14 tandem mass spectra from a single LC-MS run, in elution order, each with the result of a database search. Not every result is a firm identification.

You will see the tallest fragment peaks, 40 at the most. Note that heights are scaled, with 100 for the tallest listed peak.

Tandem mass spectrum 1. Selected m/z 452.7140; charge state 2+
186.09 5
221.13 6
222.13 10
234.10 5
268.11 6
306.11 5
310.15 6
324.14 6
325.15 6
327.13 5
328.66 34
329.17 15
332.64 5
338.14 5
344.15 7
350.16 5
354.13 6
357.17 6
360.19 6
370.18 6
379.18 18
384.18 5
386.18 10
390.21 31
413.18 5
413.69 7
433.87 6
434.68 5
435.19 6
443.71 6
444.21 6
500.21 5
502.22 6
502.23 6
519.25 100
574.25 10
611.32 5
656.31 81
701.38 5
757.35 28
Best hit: FTHESQR, probability 75%
Identified fragments: 221.13 is a2+, 328.66 is y5++, 370.18 is y6-H2O++, 379.18 is y6++, 386.18 is b3+, 390.21 is y3+, 443.71 is parent-H2O++, 444.21 is parent-NH3++, 502.22 is y4-NH3+, 519.25 is y4+, 656.31 is y5+, 757.35 is y6+

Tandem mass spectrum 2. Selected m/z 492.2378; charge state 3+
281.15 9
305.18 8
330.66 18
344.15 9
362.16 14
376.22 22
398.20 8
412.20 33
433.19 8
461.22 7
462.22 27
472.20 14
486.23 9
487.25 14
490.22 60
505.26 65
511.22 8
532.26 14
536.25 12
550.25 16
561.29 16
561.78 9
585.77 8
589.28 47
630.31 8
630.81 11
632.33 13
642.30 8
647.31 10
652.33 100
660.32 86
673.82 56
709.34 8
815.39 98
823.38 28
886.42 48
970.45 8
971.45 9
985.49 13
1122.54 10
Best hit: none found

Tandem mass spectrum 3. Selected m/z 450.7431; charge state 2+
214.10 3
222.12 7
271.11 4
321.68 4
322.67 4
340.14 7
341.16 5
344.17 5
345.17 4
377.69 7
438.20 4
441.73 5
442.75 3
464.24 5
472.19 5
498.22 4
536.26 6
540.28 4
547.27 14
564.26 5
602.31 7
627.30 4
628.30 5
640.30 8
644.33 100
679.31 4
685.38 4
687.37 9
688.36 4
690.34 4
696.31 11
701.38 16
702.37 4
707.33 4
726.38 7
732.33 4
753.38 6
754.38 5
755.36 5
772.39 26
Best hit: unknown

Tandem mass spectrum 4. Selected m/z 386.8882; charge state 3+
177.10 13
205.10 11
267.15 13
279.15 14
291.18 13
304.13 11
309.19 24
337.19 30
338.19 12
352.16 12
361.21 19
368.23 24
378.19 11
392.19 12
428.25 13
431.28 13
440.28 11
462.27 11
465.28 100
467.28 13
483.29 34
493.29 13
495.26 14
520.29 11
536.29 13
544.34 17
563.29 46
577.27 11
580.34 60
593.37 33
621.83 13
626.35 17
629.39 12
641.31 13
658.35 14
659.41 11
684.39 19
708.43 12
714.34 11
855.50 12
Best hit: no peptide assigned

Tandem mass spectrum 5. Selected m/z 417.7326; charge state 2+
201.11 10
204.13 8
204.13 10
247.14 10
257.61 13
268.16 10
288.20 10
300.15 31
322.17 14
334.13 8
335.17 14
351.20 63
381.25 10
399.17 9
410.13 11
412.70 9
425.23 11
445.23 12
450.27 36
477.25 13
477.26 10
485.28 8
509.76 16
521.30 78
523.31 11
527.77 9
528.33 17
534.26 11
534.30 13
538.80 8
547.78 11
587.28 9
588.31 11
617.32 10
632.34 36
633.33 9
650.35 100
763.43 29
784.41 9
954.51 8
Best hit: ALEAVFGK, probability 90%
Identified fragments: 204.13 is y2+, 247.14 is internal VF, 300.15 is internal EAV, 351.20 is y3+, 450.27 is y4+, 521.30 is y5+, 632.34 is y6-H2O+, 633.33 is y6-NH3+, 650.35 is y6+, 763.43 is y7+

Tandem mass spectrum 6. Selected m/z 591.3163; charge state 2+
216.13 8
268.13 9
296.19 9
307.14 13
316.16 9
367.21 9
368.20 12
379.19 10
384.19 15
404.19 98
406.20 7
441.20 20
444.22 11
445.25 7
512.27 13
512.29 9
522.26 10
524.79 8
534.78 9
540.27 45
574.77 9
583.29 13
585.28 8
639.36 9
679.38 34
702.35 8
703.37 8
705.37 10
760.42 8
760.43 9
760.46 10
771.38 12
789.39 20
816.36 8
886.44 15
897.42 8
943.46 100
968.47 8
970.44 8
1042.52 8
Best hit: no peptide assigned

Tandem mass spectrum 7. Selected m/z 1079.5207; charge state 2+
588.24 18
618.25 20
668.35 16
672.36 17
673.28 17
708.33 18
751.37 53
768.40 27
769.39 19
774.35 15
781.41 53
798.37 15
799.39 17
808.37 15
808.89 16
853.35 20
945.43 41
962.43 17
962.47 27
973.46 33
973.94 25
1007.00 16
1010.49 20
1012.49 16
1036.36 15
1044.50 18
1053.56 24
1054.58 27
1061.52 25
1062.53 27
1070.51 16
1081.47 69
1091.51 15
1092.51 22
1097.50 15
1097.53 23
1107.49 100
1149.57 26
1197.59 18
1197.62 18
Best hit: not identified

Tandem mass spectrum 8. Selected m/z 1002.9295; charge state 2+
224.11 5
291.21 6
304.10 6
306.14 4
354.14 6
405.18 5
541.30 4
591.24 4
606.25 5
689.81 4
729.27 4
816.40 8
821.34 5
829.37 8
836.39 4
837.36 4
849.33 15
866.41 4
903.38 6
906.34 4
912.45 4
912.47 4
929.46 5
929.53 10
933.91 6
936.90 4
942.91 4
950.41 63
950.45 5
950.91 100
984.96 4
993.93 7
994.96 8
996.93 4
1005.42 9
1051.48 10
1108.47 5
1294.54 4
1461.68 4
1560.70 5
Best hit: no confident match

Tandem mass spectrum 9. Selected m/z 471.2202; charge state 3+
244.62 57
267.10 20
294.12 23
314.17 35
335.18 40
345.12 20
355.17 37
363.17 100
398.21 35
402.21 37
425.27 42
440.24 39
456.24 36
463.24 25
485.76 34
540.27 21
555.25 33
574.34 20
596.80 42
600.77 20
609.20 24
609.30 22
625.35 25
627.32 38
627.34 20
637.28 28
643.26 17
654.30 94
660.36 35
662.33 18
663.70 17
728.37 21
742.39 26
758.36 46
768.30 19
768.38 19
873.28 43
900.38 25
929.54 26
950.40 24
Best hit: no reliable match

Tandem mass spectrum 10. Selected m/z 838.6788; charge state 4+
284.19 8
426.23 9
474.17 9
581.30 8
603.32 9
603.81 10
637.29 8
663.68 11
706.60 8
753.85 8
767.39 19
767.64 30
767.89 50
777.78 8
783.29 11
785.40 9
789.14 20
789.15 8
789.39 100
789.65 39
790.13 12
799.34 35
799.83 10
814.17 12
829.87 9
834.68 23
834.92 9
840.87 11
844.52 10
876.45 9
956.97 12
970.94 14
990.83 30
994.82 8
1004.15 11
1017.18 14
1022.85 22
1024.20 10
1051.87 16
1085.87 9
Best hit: unassigned

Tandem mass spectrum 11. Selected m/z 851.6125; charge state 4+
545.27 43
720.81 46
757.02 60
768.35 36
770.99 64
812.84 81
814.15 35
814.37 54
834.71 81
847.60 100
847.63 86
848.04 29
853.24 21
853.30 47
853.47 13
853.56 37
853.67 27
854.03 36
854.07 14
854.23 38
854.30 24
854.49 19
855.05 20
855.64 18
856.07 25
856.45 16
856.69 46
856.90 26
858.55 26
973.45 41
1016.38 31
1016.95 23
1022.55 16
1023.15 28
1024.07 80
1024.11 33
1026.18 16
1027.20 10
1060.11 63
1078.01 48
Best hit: unidentified

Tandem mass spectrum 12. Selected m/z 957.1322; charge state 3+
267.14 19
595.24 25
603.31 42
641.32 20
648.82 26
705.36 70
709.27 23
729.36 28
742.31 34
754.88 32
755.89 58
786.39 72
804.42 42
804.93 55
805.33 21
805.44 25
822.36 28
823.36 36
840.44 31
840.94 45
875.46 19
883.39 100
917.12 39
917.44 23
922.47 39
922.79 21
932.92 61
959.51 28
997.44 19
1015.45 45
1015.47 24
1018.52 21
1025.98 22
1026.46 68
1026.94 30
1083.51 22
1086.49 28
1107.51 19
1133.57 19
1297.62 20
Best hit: no peptide assigned

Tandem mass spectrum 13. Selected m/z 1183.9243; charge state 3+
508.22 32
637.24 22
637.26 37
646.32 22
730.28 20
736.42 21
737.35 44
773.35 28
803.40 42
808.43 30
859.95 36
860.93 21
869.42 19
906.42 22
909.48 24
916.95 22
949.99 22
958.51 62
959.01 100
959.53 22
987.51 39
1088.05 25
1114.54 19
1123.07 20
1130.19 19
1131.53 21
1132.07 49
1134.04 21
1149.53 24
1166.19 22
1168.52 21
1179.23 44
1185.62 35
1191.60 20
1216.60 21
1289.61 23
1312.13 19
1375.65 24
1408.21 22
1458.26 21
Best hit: unidentified

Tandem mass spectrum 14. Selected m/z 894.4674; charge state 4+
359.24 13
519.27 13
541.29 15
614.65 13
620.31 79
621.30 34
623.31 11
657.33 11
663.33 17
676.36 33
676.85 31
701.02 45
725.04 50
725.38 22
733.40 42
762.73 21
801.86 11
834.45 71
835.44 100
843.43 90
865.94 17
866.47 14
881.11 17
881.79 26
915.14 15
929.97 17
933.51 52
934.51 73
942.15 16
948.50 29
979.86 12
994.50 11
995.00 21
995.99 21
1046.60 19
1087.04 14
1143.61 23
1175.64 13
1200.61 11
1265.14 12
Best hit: no confident match
Several fragments fit a peptide of similar m/z: SGNTFRPEVHLLPPPSEELALNELVTLTC[+57.0215]LAR (4+, m/z 894.22): 359.24 is y3+, 519.27 is y4+, 620.31 is y5+, 733.40 is y6+, 834.45 is y7+, 933.51 is y8+, 1046.60 is y9+

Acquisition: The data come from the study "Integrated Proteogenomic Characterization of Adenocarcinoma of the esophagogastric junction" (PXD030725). The material is from Homo sapiens. Sample conditions: material: esophagogastric junction tissue. Peptides were generated by digestion with trypsin. Instrument for these spectra: autoflex.